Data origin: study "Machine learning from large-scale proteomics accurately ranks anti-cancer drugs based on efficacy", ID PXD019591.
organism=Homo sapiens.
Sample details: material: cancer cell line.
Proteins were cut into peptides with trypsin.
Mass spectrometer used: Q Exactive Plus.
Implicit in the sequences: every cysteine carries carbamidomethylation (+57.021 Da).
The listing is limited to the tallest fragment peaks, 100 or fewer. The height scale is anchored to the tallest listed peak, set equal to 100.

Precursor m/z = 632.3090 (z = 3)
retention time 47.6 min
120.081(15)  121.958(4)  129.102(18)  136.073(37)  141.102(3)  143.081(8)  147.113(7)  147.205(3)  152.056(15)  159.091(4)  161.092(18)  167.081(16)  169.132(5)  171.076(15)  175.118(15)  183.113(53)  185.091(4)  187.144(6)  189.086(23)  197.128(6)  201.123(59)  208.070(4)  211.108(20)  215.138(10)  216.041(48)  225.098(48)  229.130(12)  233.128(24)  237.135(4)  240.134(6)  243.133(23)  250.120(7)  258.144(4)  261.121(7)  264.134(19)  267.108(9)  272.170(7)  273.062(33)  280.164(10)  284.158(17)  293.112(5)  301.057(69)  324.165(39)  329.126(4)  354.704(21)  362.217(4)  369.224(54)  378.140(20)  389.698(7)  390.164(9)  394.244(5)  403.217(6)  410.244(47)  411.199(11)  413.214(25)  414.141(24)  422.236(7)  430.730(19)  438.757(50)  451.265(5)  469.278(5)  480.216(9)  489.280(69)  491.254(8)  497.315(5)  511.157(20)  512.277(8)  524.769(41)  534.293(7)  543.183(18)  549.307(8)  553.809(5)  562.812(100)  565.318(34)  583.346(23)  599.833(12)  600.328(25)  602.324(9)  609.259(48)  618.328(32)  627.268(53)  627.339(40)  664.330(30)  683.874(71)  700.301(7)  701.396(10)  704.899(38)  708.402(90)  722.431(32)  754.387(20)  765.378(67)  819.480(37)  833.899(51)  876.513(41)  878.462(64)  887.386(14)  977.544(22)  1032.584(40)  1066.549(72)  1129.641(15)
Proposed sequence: EVGY[+79.9663]LEFTGPPQKPPR, firm
PTMs: phosphorylation on Y4 | Share of listed intensity explained: 39% | Cleavages seen: 12 of 15 | Source protein: Protein-tyrosine kinase 2-beta (PTK2B, Q14289) | Residues: 846-861 | Order not fixed by the main ion series: E1-V2, G3-Y4, P11-Q12
Peak identities:
Imm-F: 120.081
Imm-Y: 136.073
y1: 175.118
a2: 201.123
b2-H2O: 211.108
Imm-Y(ph): 216.041
a3: 258.144
y2: 272.170
y3: 369.224
y7^2: 410.244
int(GY[+79.9663]L): 414.141
y8^2: 438.757
int(PPQK): 451.265
y9^2: 489.280
y4: 497.315
b4-H2O: 511.157
int(GY[+79.9663]LE): 543.183
y10-H2O^2: 553.809
y10^2: 562.812
y11-H2O^2: 618.328
y11^2: 627.339
y12^2: 683.874
y6: 722.431
y7: 819.480
y14^2: 833.899
y8: 876.513
y9: 977.544